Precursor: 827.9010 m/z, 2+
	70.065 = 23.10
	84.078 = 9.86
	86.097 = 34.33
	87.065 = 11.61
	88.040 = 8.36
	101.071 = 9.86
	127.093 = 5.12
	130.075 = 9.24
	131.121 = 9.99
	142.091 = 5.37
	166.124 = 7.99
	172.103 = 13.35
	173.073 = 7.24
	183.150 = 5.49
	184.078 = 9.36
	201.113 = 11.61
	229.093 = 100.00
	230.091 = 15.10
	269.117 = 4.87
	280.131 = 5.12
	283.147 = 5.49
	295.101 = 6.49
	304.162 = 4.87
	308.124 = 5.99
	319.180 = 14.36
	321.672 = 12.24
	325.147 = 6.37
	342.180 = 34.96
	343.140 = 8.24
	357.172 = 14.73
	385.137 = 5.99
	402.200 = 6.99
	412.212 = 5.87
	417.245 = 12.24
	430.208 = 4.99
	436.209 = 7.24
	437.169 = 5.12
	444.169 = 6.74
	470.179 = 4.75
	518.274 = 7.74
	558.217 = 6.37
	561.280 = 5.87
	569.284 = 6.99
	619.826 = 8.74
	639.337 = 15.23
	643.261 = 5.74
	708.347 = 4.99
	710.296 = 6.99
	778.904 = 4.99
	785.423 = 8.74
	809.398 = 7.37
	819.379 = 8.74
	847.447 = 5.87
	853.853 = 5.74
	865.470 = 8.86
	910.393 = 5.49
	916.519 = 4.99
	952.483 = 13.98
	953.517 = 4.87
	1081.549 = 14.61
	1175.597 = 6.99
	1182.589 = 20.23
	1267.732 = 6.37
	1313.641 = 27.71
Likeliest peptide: NNLMTESSFLTIER
Match probability: 90%
PTMs: none
Monoisotopic mass: 1653.8032 Da
Mass error: -9.5 ppm
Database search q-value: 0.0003
Taxon: Apis mellifera
Fragment assignments:
86.097 immonium L/I
229.093 b2
304.162 y2
325.147 b3-NH3
342.180 b3
417.245 y3
819.379 precursor-NH3++
847.447 y7-H2O
865.470 y7
952.483 y8
1081.549 y9
1182.589 y10
1313.641 y11

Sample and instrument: Organism of origin: Apis mellifera. The study catalogues the proteins of honeybee sperm. Sperm was separated from seminal fluid of pooled ejaculates from sexually mature males and analysed by 2D PAGE with LC-MS of spots and by gel-free MudPIT. Recorded for this sample: material: sperm; time: adult male, 2-3 weeks after emergence; method: MudPIT, strong cation exchange then C18, Agilent QTOF. Digest: trypsin.